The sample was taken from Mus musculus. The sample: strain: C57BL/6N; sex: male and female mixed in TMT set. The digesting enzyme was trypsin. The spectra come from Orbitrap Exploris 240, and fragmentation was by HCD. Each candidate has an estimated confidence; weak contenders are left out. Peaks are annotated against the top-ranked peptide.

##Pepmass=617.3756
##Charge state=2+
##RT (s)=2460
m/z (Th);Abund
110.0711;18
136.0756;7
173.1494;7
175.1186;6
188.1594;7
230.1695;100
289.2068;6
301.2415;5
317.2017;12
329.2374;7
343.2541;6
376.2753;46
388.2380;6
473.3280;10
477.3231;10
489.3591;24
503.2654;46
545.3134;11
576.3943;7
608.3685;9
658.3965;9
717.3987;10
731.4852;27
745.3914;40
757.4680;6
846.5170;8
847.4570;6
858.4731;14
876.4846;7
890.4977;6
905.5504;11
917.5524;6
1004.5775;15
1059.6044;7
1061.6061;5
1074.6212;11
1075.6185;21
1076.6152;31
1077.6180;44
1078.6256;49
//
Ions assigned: y1+ = 376.2753; y2+ = 489.3591; y4+ = 731.4852; y5+ = 846.5170; y6+ = 917.5524; b1+ = 317.2017; b2+ = 388.2380; b3+ = 503.2654; b5+ = 745.3914; b6+ = 858.4731; a1+ = 289.2068; a5+ = 717.3987; parent-H2O++ = 608.3685; whole tag = 230.1695
Proposed peptide: (tmt)-SADLELK(tmt)
Match confidence: high
Elemental formula: C49[13C]8H98N10[15N]2O17 | Precursor mass error: -1.3 ppm | Bonds covered: 5 of 6 | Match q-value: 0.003 | Neutral mass: 1232.737 Da | Order not shown by the fragments: L4-E5